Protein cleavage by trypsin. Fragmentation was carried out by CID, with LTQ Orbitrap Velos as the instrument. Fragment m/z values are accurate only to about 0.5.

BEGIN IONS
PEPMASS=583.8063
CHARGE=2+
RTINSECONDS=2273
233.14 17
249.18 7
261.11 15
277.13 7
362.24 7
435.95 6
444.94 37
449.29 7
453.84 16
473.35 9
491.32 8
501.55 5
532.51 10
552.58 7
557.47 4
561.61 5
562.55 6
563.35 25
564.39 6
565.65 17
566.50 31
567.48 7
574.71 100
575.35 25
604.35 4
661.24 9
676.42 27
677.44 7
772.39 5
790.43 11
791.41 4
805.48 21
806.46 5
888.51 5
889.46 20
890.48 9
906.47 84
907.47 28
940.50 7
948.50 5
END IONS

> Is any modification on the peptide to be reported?
Nope.

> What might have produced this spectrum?
FLTEINSNTK (99%)

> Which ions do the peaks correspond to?
574.71 parent-H2O(2+)
906.47 y(8)
444.94 y(8)-H2O(2+)
907.47 y(8) isotope
676.42 y(6)
563.35 y(5)
805.48 y(7) or b(7)
889.46 y(8)-NH3
233.14 a(2)
453.84 y(8)(2+)
261.11 b(2)
473.35 b(4)-H2O
890.48 y(8)-NH3 isotope
491.32 b(4)
677.44 y(6) isotope
449.29 y(4)
564.39 y(5) isotope
888.51 y(8)-H2O
604.35 b(5)

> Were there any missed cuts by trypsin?
None.

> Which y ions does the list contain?
y4, y5, y6 and y8.